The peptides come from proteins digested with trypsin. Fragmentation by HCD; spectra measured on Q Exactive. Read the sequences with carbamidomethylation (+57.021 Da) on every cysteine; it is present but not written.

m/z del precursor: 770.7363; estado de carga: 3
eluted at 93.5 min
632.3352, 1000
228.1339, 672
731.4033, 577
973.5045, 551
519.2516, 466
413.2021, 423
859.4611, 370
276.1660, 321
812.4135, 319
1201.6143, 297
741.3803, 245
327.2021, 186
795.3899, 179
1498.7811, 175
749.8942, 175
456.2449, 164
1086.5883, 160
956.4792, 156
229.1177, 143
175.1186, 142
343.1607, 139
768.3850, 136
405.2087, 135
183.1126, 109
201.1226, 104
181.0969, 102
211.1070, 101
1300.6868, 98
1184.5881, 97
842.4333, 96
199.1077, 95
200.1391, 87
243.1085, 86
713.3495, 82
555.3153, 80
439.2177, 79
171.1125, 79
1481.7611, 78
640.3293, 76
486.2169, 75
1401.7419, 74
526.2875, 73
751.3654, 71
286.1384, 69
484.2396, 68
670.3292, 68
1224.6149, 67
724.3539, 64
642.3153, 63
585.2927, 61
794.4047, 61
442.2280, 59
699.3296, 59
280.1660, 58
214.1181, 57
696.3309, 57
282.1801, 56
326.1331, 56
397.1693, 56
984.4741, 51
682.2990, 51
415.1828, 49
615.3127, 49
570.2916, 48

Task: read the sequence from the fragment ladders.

The precursor ion (m/z 770.7363, charge 3+) has a neutral mass of 2309.187 Da.

Starting from water plus a proton (19.018), the y series reads from the C-terminus:
y1 175.1186: +156.1008 = R
y2 276.1660: +101.0474 = T
y3 405.2087: +129.0427 = E
y4 519.2516: +114.0429 = N
y5 632.3352: +113.0836 = L/I
y6 731.4033: +99.0681 = V
y7 859.4611: +128.0578 = Q
y8 973.5045: +114.0434 = N
y9 1086.5883: +113.0838 = L/I
y10 1201.6143: +115.0260 = D
y11 1300.6868: +99.0725 = V
y12 1401.7419: +101.0551 = T
y13 1498.7811: +97.0392 = P
Remainder from the last y ion to MH+: 811.41 = a gap that this step does not resolve

The b series goes from the N-terminus, and its starting value is a proton (1.007):
b2 228.1339: +227.1266 = a gap that fits A + R, or L/I + N, or Q + V (order open)
b3 327.2021: +99.0682 = V
b4 456.2449: +129.0428 = E
b5 555.3153: +99.0704 = V
b ion 741.3803: +186.0650 = a gap that fits W, or A + D, or E + G (order open)
b ion 812.4135: +71.0332 = A
b ion 1224.6149: +412.2014 = a gap that this step does not resolve

Reading, N- to C-terminus: {227.1266}VEV{186.0650}APTVDLNQVLNETR (unresolved stretches are given as masses). Each L may be isoleucine.

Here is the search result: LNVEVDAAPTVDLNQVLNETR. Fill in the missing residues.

The gap of 227.1266 is LN, calculated 227.127.
The gap of 186.0650 is DA, calculated 186.064.
Total: 2309.186 Da calculated, 2309.187 Da from the precursor.

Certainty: 99%
Fragment matches: 171.1125 is int PT-CO, 175.1186 is y(1)+, 181.0969 is int PT-H2O, 183.1126 is int TV-H2O, 199.1077 is int PT, 200.1391 is a(2)+, 201.1226 is int TV, 211.1070 is b(2)-NH3+, 214.1181 is int NV, 228.1339 is b(2)+, 229.1177 is int VE, 243.1085 is int NQ, 276.1660 is y(2)+, 286.1384 is int VDA, 327.2021 is b(3)+, 343.1607 is int NVE, 405.2087 is y(3)+, 413.2021 is int PTVD, 415.1828 is int EVDA, 439.2177 is b(4)-NH3+, 442.2280 is int NVEV, 456.2449 is b(4)+, 519.2516 is y(4)+, 526.2875 is int PTVDL, 555.3153 is b(5)+, 615.3127 is y(5)-NH3+, 632.3352 is y(5)+, 640.3293 is int PTVDLN, 724.3539 is b(7)-NH3+, 731.4033 is y(6)+, 741.3803 is b(7)+, 749.8942 is y(13)++, 794.4047 is b(8)-H2O+, 795.3899 is b(8)-NH3+, 812.4135 is b(8)+, 842.4333 is y(7)-NH3+, 859.4611 is y(7)+, 956.4792 is y(8)-NH3+, 973.5045 is y(8)+, 1086.5883 is y(9)+, 1184.5881 is y(10)-NH3+, 1201.6143 is y(10)+, 1224.6149 is b(12)+, 1300.6868 is y(11)+, 1401.7419 is y(12)+, 1481.7611 is y(13)-NH3+, 1498.7811 is y(13)+